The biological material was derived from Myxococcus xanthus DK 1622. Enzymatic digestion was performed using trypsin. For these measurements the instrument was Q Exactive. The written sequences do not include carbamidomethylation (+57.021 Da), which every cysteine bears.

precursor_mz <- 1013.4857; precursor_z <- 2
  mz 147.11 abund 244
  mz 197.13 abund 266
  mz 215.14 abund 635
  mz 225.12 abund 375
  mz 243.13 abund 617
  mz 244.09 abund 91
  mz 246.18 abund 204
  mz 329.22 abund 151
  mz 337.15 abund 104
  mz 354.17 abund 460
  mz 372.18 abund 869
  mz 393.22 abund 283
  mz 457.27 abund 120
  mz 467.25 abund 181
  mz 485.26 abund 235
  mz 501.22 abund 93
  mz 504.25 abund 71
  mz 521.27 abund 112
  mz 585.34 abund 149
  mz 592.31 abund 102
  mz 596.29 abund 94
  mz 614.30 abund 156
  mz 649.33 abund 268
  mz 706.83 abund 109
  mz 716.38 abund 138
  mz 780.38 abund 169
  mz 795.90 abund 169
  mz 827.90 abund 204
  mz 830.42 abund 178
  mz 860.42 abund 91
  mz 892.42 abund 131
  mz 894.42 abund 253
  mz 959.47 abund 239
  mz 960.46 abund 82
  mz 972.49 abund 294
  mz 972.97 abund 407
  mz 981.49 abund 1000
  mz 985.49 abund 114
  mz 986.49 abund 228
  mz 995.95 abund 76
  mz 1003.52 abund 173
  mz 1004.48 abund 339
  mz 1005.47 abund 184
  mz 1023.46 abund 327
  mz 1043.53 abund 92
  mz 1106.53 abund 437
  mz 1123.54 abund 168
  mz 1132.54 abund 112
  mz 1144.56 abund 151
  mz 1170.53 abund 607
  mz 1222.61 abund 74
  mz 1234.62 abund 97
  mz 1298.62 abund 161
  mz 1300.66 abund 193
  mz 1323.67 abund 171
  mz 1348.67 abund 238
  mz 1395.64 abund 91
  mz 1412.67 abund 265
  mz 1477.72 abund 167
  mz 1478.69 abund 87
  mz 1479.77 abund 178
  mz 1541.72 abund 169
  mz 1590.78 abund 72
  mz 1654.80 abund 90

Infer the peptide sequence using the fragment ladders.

The precursor sits at m/z 1013.4857 with charge 2+, so the neutral mass is 2024.957 Da.

y series, reading in from the C-terminus, initial value water plus a proton (19.018):
y1 147.11: +128.09 = K
y2 246.18: +99.07 = V
y3 393.22: +147.04 = M(+15.99)
y4 521.27: +128.05 = Q
y5 592.31: +71.04 = A
y6 649.33: +57.02 = G
y7 780.38: +131.05 = M
y8 894.42: +114.04 = N
y9 1023.46: +129.04 = E
y10 1170.53: +147.07 = F
y11 1298.62: +128.09 = K
y12 1412.67: +114.05 = N
y13 1541.72: +129.05 = E
y14 1654.80: +113.08 = L/I
The gap from the last y ion to the whole peptide (MH+) is 371.16, which corresponds to a gap, not read here

The b ions, taken from the N-terminus, build up from a proton (1.007):
b2 243.13: +242.12 = a mass that would fit E + L/I, or K + N
b3 372.18: +129.05 = E
b4 485.26: +113.08 = L/I
b5 614.30: +129.04 = E
b(n) 1003.52: +389.22 = a gap, not read here

Combined: (242.12 Da)ELENKFENMGAQM(+15.99)VK. These steps give only the mass of each gap. Leu and Ile weigh the same, so both are written L.

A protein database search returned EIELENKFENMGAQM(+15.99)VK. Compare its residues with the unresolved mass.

242.12 = EI (calculated 242.127)
Peptide mass: 2024.955 Da (calculated).

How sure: high
Peak labels: 981.49 (precursor-CH4SO^2), 372.18 (b3), 215.14 (a2), 243.13 (b2), 1170.53 (y10), 354.17 (b3-H2O), 1106.53 (y10-CH4SO), 225.12 (b2-H2O), 1004.48 (precursor-H2O^2), 1023.46 (y9), 393.22 (y3), 649.33 (y6), 1412.67 (y12), 894.42 (y8), 147.11 (y1), 1348.67 (y12-CH4SO), 485.26 (b4), 986.49 (b8-NH3), 246.18 (y2), 827.90 (y14^2), 1005.47 (y9-H2O), 467.25 (b4-H2O), 830.42 (y8-CH4SO), 1003.52 (b8), 1541.72 (y13), 795.90 (y14-CH4SO^2), 780.38 (y7), 1477.72 (y13-CH4SO), 1298.62 (y11), 614.30 (b5), 329.22 (y3-CH4SO), 716.38 (y7-CH4SO), 892.42 (y15^2), 985.49 (b8-H2O), 1132.54 (b9), 521.27 (y4), 706.83 (y12^2), 592.31 (y5), 1234.62 (y11-CH4SO), 596.29 (b5-H2O), 244.09 (EN internal), 860.42 (y15-CH4SO^2), 1395.64 (y12-NH3), 1654.80 (y14), 504.25 (y4-NH3)